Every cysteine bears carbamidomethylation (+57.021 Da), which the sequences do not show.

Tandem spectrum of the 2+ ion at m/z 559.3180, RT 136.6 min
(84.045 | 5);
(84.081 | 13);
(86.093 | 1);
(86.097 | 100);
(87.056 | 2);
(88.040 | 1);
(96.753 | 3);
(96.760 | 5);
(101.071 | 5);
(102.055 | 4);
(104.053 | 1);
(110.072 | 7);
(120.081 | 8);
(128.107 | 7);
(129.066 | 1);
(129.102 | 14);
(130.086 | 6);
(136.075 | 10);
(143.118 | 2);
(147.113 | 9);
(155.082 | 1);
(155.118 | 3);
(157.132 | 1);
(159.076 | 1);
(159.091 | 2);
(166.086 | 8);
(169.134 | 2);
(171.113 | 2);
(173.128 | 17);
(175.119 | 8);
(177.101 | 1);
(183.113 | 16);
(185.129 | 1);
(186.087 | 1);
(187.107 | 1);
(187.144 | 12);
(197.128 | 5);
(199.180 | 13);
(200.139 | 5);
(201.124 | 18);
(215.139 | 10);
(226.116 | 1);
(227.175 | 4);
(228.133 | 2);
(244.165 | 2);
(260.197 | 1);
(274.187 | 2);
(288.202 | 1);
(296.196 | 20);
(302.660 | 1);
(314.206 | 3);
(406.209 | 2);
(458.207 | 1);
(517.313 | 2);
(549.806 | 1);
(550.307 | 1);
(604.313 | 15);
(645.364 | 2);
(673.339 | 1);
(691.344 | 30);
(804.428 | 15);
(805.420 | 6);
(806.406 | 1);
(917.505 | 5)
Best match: VTIISPTCVK
P(correct): 99%
Mods: only the fixed ones; Elemental formula: C49H88N12O15S; Theoretical neutral mass: 1116.6213 Da; Bond coverage: 6 of 9
Ions assigned: 147.113 = y1 | 406.209 = y3 | 604.313 = y5 | 302.660 = y5++ | 691.344 = y6 | 804.428 = y7 | 917.505 = y8 | 201.124 = b2 | 314.206 = b3 | 129.102 = y1-H2O | 130.086 = y1-NH3 | 673.339 = y6-H2O | 183.113 = b2-H2O | 296.196 = b3-H2O | 173.128 = a2 | 550.307 = p-H2O++ | 187.144 = int(TI-CO) | 197.128 = int(TI-H2O) | 199.180 = int(II-CO) | 215.139 = int(TI) | 227.175 = int(II) | 458.207 = int(PTCV) | 84.081 = immonium K-NH3 | 86.097 = immonium L/I

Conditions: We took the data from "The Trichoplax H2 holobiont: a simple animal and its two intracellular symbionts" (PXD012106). The analysed material came from Trichoplax sp. H2. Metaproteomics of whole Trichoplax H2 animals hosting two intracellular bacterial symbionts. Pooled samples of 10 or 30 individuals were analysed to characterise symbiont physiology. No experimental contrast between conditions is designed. Recorded for this sample: material: whole animals. The protease here was trypsin. The mass spectrometer used was Q Exactive, with HCD as the fragmentation method.